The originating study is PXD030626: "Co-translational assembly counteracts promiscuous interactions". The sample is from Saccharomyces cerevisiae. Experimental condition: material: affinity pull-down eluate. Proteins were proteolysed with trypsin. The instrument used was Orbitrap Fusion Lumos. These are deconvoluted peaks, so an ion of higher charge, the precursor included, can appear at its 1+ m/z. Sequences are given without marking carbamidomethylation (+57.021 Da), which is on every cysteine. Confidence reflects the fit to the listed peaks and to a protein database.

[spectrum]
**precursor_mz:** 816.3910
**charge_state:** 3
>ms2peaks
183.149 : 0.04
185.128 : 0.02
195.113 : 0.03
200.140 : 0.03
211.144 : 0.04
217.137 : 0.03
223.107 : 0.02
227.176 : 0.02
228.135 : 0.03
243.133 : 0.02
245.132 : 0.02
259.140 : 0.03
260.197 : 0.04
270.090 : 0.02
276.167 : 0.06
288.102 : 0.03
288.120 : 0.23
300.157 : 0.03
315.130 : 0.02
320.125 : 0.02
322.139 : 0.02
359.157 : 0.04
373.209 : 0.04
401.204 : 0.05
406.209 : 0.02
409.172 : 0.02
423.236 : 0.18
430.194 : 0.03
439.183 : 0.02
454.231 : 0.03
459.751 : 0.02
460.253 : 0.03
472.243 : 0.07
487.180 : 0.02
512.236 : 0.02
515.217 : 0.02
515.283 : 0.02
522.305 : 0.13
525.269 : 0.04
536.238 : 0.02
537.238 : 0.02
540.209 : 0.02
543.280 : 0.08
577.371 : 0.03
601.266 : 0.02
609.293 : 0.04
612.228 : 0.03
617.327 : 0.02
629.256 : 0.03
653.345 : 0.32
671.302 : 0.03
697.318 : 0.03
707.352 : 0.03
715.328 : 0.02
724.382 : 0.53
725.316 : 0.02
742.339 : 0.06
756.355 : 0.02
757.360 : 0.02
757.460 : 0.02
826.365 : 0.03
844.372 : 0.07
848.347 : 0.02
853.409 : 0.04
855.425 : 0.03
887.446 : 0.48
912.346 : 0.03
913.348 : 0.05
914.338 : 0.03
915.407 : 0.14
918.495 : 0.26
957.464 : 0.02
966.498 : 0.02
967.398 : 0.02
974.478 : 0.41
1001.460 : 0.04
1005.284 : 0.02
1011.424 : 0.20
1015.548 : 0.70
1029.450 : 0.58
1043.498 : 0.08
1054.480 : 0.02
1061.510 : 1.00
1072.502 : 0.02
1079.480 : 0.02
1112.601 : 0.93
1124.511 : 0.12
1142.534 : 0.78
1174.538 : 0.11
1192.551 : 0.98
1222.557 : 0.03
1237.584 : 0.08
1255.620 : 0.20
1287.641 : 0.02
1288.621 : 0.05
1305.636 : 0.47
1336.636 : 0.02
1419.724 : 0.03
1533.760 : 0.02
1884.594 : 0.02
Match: TGEIAAGDEANILMSSYAMVFTR (99%)
Chemical formula: C105H167N27O36S2 | Mass error: +0.1 ppm | Explained intensity: 68% | Bond coverage: 18 of 22 | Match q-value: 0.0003 | From protein: Mitochondrial import inner membrane translocase subunit TIM44 (TIM44, Q01852) | Residues: 382-404 | Protein's organism: Saccharomyces cerevisiae | Order not fixed by the main ion series: T1-E3, G7-D8, T22-R23
Ion assignments:
1061.510,y9
1192.551,y10
1142.534,b12
1029.450,b11
724.382,y6
887.446,y7
1305.636,y11
974.478,y8
653.345,y5
288.120,b3
1255.620,b13
423.236,y3
915.407,b10
522.305,y4
1174.538,y10-18
543.280,b6
1043.498,y9-18
472.243,b5
844.372,b9
276.167,y2
401.204,b4
1288.621,y11-17
525.269,b6-18
1001.460,a11
373.209,a4
217.137,LM-28 internal
454.231,b5-18
300.157,GEI internal
200.140,NI-28 internal
259.140,y2-17
228.135,NI internal
697.318,b8-18
826.365,b9-18
707.352,y6-17
406.209,y3-17
409.172,SSYA internal
315.130,EAN internal
227.176,IL internal
715.328,b8
245.132,LM internal
243.133,EI internal
185.128,IA internal
322.139,SYA internal
515.283,a6